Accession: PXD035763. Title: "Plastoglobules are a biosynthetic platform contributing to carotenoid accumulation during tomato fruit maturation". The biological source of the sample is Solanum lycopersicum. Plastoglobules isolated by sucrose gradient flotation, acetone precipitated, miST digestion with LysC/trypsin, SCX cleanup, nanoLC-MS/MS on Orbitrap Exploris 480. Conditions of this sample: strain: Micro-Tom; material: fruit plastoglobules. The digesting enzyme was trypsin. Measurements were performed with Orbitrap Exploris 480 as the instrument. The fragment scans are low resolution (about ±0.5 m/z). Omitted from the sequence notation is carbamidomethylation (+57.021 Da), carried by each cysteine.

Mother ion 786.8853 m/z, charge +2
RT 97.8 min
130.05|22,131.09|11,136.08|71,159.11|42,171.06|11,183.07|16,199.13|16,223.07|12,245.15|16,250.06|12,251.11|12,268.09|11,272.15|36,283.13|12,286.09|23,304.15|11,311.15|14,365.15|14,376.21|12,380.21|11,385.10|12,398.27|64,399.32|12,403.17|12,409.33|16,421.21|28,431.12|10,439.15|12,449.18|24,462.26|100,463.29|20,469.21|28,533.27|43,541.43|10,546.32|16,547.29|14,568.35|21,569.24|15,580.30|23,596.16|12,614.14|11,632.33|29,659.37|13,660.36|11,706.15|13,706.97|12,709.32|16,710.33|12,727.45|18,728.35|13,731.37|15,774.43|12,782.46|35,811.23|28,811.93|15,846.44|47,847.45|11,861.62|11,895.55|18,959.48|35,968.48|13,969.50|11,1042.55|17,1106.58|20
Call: ESSYFIDVVAPM[Oxidation]AK [99%]
Backbone bonds with an ion: 9 of 13
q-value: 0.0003
Protein: Methyltransferase (LOC101251208, A0A3Q7IMD4)
Residues: 549-562
Protein's organism: Solanum lycopersicum
Observed mass: 1571.756 Da
Interpreted peaks:
130.05: y1-NH3
136.08: immonium Y
199.13: b2-H2O
286.09: b3-H2O
304.15: b3
365.15: y3
439.15: a4
449.18: b4-H2O
462.26: y4
463.29: y4 M+1
533.27: y5
596.16: b5-H2O
614.14: b5
632.33: y6
709.32: b6-H2O
727.45: b6
731.37: y7
846.44: y8
847.45: y8 M+1
959.48: y9
1106.58: y10